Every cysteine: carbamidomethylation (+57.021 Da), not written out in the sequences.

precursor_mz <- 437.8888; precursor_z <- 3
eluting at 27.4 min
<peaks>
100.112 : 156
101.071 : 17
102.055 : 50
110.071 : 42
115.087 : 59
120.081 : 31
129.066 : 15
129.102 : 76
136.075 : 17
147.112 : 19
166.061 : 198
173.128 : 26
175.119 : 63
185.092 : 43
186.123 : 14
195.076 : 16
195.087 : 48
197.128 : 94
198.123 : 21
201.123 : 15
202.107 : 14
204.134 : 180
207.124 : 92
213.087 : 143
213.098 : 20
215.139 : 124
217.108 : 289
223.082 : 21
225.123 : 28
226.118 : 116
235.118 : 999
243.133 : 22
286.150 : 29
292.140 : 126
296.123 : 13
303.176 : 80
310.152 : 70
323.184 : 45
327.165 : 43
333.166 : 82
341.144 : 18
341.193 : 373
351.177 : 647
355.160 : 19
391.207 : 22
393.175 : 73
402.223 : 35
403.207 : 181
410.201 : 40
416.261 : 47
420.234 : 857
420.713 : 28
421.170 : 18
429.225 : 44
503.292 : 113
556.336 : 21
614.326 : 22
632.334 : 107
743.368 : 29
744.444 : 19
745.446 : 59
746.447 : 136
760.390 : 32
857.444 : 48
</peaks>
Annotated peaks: Q immonium (101.071), a1 (102.055), y1 (175.119), a2 (215.139), b2-H2O (225.123), b2 (243.133), y2-NH3 (286.150), y2 (303.176), y3 (416.261), y7-NH3^2+ (420.713), y7^2+ (429.225), y4 (503.292), y5-H2O (614.326), y5 (632.334), y6-NH3 (743.368), y6 (760.390), y7 (857.444)
Top candidate: ELPDPQESIQR
Confidence: 90%
Mods: none
Molecular formula: C55H90N16O21
Monoisotopic mass: 1310.6466 Da
Share of listed intensity explained: 13%
Source protein: Serotransferrin (TF, Q29443)
Taxon: Bos taurus
Measured neutral mass: 1310.645 Da
Order not shown by the fragments: E1-L2, P3-D4

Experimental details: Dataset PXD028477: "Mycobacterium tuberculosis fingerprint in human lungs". Species listed for the study: Homo sapiens and Mycobacterium tuberculosis H37Rv. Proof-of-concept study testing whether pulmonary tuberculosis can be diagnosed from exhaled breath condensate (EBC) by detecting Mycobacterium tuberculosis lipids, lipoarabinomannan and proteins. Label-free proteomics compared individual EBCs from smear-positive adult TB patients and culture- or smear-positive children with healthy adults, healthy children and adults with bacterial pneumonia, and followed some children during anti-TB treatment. The sample: material: exhaled breath condensate; extract: total protein, trypsin digest. Proteolytic enzyme: trypsin. Data were collected on Q Exactive HF-X.